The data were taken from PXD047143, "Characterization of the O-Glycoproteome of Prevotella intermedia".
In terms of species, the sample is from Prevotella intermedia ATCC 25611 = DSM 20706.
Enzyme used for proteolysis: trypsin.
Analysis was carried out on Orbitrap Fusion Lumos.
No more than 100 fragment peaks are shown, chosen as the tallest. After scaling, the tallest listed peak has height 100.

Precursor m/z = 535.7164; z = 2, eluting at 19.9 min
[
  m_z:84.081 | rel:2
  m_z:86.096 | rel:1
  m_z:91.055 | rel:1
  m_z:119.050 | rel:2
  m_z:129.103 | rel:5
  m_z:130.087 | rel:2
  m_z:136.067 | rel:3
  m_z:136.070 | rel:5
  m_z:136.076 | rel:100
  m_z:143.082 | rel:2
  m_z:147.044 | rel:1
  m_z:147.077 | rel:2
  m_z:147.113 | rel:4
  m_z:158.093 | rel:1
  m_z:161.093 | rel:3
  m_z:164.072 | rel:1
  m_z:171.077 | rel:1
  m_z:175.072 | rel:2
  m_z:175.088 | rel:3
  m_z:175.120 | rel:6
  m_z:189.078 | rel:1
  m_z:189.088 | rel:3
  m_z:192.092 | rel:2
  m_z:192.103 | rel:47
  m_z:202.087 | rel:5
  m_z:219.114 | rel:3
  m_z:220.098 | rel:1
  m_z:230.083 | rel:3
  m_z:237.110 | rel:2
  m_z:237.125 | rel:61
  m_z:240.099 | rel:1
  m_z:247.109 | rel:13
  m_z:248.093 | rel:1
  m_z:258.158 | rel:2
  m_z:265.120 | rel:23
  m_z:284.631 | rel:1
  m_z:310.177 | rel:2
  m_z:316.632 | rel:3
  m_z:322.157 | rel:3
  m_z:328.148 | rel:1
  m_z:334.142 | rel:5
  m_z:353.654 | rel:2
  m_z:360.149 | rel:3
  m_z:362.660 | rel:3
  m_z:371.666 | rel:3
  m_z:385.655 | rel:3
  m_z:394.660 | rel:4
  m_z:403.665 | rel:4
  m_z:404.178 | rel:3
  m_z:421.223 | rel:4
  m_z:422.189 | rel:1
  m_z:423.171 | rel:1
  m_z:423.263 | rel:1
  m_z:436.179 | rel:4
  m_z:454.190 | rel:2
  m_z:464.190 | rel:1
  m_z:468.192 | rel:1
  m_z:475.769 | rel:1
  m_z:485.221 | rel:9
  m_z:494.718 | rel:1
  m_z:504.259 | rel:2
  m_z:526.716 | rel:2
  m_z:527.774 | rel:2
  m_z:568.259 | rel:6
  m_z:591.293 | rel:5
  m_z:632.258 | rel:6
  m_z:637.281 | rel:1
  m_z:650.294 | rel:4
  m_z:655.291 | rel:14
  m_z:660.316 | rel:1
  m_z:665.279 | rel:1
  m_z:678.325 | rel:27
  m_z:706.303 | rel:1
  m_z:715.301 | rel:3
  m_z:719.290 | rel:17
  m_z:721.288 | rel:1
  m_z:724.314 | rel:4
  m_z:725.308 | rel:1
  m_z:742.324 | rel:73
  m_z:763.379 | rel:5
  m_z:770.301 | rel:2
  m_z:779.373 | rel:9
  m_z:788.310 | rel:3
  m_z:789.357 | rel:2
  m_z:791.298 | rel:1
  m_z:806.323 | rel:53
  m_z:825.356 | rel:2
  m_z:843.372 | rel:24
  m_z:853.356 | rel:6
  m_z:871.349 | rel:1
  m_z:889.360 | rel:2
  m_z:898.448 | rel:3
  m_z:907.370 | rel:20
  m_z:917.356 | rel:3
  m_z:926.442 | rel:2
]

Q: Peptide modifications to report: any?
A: Yes. Mods: oxidation on M5 and oxidation on M7.

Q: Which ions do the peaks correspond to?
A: Imm-Y 136.08; int. SS-CO 147.08; y1-NH3 158.09; int. TS-CO 161.09; int. TS-H2O 171.08; int. SS 175.07; y1 175.12; int. TS 189.09; a2 237.13; b2-H2O 247.11; y2-CH4SO 258.16; b2 265.12; y4-CH4SO 2+ 284.63; y4 2+ 316.63; y2 322.16; y5-CH4SO 2+ 328.15; b3-H2O 334.14; y5 2+ 360.15; y6-CH4SO 2+ 371.67; y6-H2O 2+ 394.66; y6 2+ 403.67; y3-CH4SO 421.22; y7-CH4SO 2+ 422.19; y7 2+ 454.19; y3-NH3 468.19; y3 485.22; precursor-H2O 2+ 526.72; y4-CH4SO 568.26; y4 632.26; y5-CH4SO 655.29; y5 719.29; y6-CH4SO 742.32; y6-H2O 788.31; y6 806.32; y7-CH4SO 843.37; y7-H2O 889.36; y7 907.37

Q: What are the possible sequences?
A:
1) YTSSM[Oxidation]YM[Oxidation]R (prob. 0.99)

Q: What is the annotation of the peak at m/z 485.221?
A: Peak m/z 485.221 -> y3: the last 3 residues (YMR), charge 1+.

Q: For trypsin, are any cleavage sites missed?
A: No missed sites.